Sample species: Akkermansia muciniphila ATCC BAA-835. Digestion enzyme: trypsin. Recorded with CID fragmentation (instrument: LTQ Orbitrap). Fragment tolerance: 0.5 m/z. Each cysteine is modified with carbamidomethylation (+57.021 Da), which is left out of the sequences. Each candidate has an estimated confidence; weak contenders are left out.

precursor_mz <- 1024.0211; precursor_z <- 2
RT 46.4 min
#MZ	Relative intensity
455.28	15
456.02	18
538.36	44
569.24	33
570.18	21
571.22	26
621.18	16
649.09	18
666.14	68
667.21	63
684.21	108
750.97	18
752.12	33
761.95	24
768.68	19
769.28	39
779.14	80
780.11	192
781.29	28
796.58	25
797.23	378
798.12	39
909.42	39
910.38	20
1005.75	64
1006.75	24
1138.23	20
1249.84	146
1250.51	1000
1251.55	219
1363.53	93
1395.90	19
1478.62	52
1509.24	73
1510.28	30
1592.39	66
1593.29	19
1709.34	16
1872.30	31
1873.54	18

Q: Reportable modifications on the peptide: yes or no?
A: No, nothing to report.

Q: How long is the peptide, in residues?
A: 17 residues in total.

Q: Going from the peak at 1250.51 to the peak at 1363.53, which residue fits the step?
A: For a gap of 113.02, the match is leucine or isoleucine (L/I), with residue mass 113.08.

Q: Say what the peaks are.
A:
m/z 538.36: y4
m/z 909.42: y7 +EEI
m/z 1250.51: y10 +PED
m/z 1363.53: y11 +I
m/z 1478.62: y12 +D
m/z 569.24: b5
m/z 684.21: b6 +D
m/z 797.23: b7 +I
m/z 666.14: b6-H2O
m/z 779.14: b7-H2O
m/z 769.28: a7
m/z 780.11: y6 or b7-NH3
m/z 798.12: b7 iso1
m/z 910.38: y7 iso1
m/z 1251.55: y10 iso1

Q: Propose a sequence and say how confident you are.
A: IDLLNDIPEDEEISLYR
How sure: 99%

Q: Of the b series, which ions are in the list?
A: b5, b6 and b7.